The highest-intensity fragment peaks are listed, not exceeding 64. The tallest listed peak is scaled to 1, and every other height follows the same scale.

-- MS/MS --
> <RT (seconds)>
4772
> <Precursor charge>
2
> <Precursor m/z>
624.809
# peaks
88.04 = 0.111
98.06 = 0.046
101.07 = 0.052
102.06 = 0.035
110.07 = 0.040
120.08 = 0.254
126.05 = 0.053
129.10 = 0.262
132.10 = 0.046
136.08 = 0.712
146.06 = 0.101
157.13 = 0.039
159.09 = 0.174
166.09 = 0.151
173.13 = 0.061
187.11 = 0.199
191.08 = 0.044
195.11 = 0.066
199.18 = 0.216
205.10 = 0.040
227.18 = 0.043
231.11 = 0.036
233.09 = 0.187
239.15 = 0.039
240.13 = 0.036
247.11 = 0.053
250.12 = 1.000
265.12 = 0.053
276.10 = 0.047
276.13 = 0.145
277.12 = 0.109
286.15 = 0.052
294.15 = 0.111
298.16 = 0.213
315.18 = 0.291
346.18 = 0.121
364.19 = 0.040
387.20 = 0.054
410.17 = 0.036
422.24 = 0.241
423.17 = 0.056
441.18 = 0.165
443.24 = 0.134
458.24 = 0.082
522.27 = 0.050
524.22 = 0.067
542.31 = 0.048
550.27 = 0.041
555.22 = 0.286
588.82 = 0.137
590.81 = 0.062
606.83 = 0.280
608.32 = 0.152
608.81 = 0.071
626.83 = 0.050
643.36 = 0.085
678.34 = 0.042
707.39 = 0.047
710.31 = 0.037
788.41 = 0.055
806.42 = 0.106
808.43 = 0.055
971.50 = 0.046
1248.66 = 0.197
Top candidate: NYYTVWKQF (0.99)
PTMs: none
Calculated mass: 1247.5975 Da
Bonds covered: 7 of 8
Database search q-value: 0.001
Protein: ER degradation-enhancing alpha-mannosidase-like protein 2 (EDEM2, Q9BV94)
Residues: 338-346
Protein's organism: Homo sapiens
Ion assignments:
- y1, 166.09
- y2, 294.15
- y3, 422.24
- y4, 608.32
- y5, 707.39
- y6, 808.43
- y7, 971.50
- b3, 441.18
- y2-H2O, 276.13
- y2-NH3, 277.12
- b3-H2O, 423.17
- b4-H2O, 524.22
- a2, 250.12
- internal YT-H2O, 247.11
- internal YT, 265.12
- internal VW, 286.15
- internal WK, 315.18
- internal YTV-H2O, 346.18
- internal YTV, 364.19
- internal TVW, 387.20
- internal VWKQ, 542.31
- internal YTVW, 550.27
- immonium Q, 101.07
- immonium F, 120.08
- immonium Y, 136.08
- immonium W, 159.09

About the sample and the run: Taxonomy: Homo sapiens. Sample conditions: extract: MHC class I immunoprecipitated peptides. Protease treatment was omitted before the peptides were measured. Instrument | orbitrap.